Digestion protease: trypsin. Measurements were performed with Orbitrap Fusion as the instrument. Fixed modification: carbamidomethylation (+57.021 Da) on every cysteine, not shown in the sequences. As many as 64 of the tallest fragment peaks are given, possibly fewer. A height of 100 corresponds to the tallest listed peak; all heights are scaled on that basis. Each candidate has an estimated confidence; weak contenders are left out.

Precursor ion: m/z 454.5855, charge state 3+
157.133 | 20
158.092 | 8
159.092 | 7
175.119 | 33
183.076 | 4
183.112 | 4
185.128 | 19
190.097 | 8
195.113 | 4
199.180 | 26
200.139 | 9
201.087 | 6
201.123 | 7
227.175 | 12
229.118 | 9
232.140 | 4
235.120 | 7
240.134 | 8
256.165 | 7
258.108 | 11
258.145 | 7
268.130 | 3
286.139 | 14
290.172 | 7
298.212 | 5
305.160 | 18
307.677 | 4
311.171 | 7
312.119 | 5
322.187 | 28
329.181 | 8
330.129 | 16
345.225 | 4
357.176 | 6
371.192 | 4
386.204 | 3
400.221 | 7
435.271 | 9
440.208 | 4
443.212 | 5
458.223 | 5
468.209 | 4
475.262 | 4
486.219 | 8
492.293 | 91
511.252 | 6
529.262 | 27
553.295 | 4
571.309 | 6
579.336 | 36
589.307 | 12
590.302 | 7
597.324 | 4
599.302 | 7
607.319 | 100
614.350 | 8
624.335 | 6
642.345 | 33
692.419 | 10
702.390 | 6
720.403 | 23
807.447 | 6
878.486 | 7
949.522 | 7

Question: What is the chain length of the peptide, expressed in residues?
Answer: 12 residues.

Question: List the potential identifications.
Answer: AKEAEILDGLFR
Confidence in the match: almost certain

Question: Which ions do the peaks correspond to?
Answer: y1 = 175.119 | y2 = 322.187 | y3 = 435.271 | y4 = 492.293 | y5 = 607.319 | y6 = 720.403 | b2 = 200.139 | b3 = 329.181 | b4 = 400.221 | b5 = 529.262 | b6 = 642.345 | y1-NH3 = 158.092 | y2-NH3 = 305.160 | y4-NH3 = 475.262 | y5-H2O = 589.307 | y6-H2O = 702.390 | b2-NH3 = 183.112 | b3-H2O = 311.171 | b5-H2O = 511.252 | b6-H2O = 624.335 | a6 = 614.350 | int(EA-H2O) = 183.076 | int(EA) = 201.087 | int(LD-CO) = 201.123 | int(LD) = 229.118 | int(KE-H2O) = 240.134 | int(KE) = 258.145 | int(LDG) = 286.139 | int(EAE-H2O) = 312.119 | int(EAE) = 330.129 | int(EAEI) = 443.212 | int(KEAE) = 458.223
Probably co-isolated: ILALAADIPHLGR (3+, m/z 453.94): b2 = 227.175 | y2 = 232.140 | b3 = 298.212 | y3 = 345.225 | y5 = 579.336 | y6 = 692.419 | y7 = 807.447 | y8 = 878.486 | y9 = 949.522